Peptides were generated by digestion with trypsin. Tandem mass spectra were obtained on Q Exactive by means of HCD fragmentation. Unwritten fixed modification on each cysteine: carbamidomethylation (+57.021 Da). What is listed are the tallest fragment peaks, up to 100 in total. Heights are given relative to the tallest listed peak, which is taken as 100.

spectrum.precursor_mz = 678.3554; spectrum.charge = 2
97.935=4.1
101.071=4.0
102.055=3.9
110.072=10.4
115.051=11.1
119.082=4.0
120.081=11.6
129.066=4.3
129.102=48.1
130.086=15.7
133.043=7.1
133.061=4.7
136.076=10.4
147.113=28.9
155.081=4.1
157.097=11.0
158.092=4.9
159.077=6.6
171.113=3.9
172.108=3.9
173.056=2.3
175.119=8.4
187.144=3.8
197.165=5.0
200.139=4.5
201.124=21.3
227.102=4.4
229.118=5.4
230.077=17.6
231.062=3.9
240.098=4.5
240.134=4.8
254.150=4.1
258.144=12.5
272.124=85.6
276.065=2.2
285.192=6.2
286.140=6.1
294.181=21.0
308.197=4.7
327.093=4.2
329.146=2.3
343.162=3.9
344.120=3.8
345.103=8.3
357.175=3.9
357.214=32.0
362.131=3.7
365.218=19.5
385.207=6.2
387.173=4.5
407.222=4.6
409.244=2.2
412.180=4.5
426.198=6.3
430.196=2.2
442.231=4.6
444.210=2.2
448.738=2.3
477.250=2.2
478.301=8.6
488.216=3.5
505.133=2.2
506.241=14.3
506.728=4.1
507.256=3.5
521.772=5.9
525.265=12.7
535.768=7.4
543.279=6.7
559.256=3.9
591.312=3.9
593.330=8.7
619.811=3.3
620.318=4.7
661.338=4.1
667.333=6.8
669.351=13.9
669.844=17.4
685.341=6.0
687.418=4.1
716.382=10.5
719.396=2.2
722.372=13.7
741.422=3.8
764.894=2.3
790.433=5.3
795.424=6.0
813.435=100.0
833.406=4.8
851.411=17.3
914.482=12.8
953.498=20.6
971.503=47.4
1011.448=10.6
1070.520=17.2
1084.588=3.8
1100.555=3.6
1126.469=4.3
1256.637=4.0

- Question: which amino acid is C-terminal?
  It is lysine (K).

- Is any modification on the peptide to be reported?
  No, none to report.

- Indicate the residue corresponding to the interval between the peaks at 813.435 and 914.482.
  Peak-to-peak difference 101.047; matches threonine (T), residue mass 101.048.

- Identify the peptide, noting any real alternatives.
  VGDIGTPPITEEK (prob. 99%)

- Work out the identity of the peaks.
  - 147.113: y1+
- 506.241: y4+
- 716.382: y6+
- 813.435: y7+
- 407.222: y7++
- 914.482: y8+
- 971.503: y9+
- 1084.588: y10+
- 1256.637: y12+
- 157.097: b2+
- 272.124: b3+
- 385.207: b4+
- 442.231: b5+
- 543.279: b6+
- 130.086: y1-NH3+
- 258.144: y2-H2O+
- 795.424: y7-H2O+
- 448.738: y8-H2O++
- 953.498: y9-H2O+
- 477.250: y9-H2O++
- 619.811: y12-H2O++
- 525.265: b6-H2O+
- 129.102: a2+
- 357.214: a4+
- 669.351: p-H2O++
- 669.844: p-NH3++
- 159.077: int(GT)
- 171.113: int(IG)
- 173.056: int(GD)
- 201.124: int(DI-CO)
- 229.118: int(DI)
- 286.140: int(GDI)
- 308.197: int(PPI)
- 343.162: int(GDIG)
- 409.244: int(TPPI)
- 667.333: int(PPITEE)
- 102.055: imm(E)
- 620.318: y12-H2O++ 13C

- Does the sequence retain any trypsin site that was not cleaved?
  No.

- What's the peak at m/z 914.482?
  m/z 914.482 is assigned as y8+, that is, the last 8 residues (TPPITEEK), charge 1+.